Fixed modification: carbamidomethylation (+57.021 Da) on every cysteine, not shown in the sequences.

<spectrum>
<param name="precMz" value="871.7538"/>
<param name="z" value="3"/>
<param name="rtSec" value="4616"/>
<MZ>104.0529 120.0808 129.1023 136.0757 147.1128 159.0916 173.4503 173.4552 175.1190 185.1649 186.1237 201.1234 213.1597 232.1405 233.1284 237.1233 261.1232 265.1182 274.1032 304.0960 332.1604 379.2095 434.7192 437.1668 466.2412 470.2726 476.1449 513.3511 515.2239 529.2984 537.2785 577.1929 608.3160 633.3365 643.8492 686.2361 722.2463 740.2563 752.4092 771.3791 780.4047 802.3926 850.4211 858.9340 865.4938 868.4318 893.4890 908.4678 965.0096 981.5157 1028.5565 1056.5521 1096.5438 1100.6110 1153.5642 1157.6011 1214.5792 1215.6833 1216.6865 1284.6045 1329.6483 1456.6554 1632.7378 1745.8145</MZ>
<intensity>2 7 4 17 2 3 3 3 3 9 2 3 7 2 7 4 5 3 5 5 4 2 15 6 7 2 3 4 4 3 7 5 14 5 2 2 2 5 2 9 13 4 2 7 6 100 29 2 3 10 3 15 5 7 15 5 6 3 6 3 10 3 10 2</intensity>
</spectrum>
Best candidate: LREAYFIYTGDMGDIPYAASFGR
Conf.: very strong, 99%
Molecular formula: C120H173N29O35S
Calculated mass: 2612.2370 Da
Share of listed intensity explained: 78%
Backbone bonds with an ion: 18 of 22
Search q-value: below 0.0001
Protein match: DUF3373 domain-containing protein (SMUL_3260, A0AA86ARK4)
Location: 152-174
Protein's organism: Sulfurospirillum multivorans
Interpreted peaks:
Imm-M 104.05
Imm-F 120.08
Imm-Y 136.08
y1 175.12
y2 232.14
PY-CO internal 233.13
YT-CO internal 237.12
PY internal 261.12
YT internal 265.12
TGD internal 274.10
GDM internal 304.10
PYA internal 332.16
y3 379.21
y8++ 434.72
YTGD internal 437.17
y4 466.24
b4 470.27
y5 537.28
y6 608.32
b5 633.34
a6 752.41
y7 771.38
b6 780.40
y8-H2O 850.42
a7 865.49
y8 868.43
b7 893.49
y9 981.52
a8 1028.56
b8 1056.55
y10 1096.54
y11 1153.56
b9 1157.60
y12 1284.60
b11 1329.65
y14 1456.66
b14 1632.74
b15 1745.81

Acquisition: The study covers Sulfurospirillum multivorans and Sulfurospirillum cavolei NBRC 109482. Proteomics of Sulfurospirillum multivorans and Sulfurospirillum cavolei to study fermentative hydrogen production. Cells were grown on pyruvate alone (fermentation) or pyruvate with fumarate as electron acceptor (respiration), and their proteomes were compared to identify the hydrogenase and enzymes involved in fermentation. Recorded for this sample: material: cells; extract: crude extract, short SDS gel cleanup. Proteolysis was carried out with trypsin. Mass spectrometer: Orbitrap Fusion. Fragmentation method: HCD.